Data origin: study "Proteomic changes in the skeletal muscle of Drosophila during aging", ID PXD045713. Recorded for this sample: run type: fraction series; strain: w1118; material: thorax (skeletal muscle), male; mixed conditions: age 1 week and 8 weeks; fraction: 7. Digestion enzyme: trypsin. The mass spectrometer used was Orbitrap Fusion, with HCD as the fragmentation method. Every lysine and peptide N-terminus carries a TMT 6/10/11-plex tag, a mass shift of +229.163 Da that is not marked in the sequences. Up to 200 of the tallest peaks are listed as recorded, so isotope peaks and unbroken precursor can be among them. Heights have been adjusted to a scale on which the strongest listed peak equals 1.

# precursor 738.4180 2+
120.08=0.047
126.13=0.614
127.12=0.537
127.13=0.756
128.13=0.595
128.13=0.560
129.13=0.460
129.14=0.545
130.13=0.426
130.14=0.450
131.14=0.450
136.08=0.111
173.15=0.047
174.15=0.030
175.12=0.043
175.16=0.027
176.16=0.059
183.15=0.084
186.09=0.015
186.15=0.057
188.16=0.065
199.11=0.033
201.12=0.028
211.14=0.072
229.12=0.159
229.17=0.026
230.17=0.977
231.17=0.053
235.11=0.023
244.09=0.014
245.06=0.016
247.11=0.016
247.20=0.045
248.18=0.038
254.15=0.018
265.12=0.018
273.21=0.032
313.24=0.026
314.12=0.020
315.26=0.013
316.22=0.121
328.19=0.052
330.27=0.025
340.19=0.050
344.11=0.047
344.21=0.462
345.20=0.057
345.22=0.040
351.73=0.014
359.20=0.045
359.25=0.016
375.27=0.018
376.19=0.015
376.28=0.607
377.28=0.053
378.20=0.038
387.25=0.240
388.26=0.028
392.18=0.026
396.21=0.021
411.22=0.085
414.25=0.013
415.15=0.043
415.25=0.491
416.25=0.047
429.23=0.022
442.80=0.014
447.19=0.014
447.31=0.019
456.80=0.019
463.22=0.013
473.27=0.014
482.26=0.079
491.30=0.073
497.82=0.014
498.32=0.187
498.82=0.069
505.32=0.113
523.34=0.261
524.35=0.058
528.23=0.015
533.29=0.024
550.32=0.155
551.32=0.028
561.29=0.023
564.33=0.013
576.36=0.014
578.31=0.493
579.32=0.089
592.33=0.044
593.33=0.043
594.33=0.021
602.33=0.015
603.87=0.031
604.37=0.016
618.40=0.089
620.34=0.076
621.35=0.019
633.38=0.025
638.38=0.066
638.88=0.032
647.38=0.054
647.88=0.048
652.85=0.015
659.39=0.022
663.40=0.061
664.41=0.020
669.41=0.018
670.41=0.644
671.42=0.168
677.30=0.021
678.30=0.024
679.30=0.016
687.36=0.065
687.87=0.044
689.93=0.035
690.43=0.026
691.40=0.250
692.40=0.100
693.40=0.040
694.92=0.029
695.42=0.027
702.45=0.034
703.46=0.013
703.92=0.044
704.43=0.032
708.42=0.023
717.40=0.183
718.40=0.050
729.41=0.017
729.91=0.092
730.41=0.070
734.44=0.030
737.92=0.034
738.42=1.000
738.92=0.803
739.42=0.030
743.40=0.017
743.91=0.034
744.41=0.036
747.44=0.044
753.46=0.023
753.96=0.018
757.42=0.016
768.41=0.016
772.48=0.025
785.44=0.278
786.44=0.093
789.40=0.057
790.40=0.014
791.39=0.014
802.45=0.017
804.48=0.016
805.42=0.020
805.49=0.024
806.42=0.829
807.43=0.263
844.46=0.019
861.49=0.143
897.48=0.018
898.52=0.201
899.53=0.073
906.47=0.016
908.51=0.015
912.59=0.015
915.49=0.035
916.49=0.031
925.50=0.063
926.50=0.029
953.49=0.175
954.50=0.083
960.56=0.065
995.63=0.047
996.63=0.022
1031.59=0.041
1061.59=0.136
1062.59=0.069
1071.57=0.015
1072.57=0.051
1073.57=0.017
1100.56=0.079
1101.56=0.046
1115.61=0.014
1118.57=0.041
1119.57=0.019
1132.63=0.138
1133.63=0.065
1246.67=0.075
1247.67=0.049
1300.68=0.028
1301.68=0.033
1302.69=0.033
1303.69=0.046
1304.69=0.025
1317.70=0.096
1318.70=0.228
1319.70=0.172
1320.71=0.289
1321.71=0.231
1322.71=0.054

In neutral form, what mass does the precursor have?
The m/z less the proton mass (1.00728), all multiplied by 2, is 1474.821 Da.

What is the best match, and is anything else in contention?
NAYLDFFK
Conf.: 99%

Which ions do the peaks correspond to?
376.28	y1
523.34	y2
670.41	y3
785.44	y4
898.52	y5
1061.59	y6
1132.63	y7
344.21	b1
415.25	b2
578.31	b3
691.40	b4
806.42	b5
953.49	b6
1100.56	b7
359.25	y1-NH3
768.41	y4-NH3
561.29	b3-NH3
789.40	b5-NH3
316.22	a1
387.25	a2
550.32	a3
663.40	a4
925.50	a6
1072.57	a7
729.41	p-H2O++
729.91	p-NH3++
738.42	p++
201.12	internal LD-CO
229.12	internal LD
235.11	internal AY
376.19	internal LDF
392.18	internal YLD
463.22	internal AYLD
120.08	immonium F
136.08	immonium Y
230.17	cleaved tag
126.13	reporter
127.12	reporter
127.13	reporter
128.13	reporter
128.13	reporter
129.13	reporter
129.14	reporter
130.13	reporter
130.14	reporter
131.14	reporter
231.17	cleaved tag isotope
345.22	b1 isotope
377.28	y1 isotope
388.26	a2 isotope
416.25	b2 isotope
524.35	y2 isotope
551.32	a3 isotope
579.32	b3 isotope
664.41	a4 isotope
671.42	y3 isotope
692.40	b4 isotope
693.40	b4 2nd isotope
730.41	p-NH3++ isotope
738.92	p++ isotope
739.42	p++ 2nd isotope
786.44	y4 isotope
790.40	b5-NH3 isotope
807.43	b5 isotope
899.53	y5 isotope
926.50	a6 isotope
954.50	b6 isotope
1062.59	y6 isotope
1073.57	a7 isotope
1101.56	b7 isotope
1133.63	y7 isotope

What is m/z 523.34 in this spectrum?
Peak at m/z 523.34, assigned y2: the last 2 residues (FK), charge 1+.

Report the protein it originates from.
Alanine--tRNA ligase, cytoplasmic (AlaRS, Q9VLM8), residues 11 to 18.

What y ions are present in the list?
y1, y2, y3, y4, y5, y6 and y7.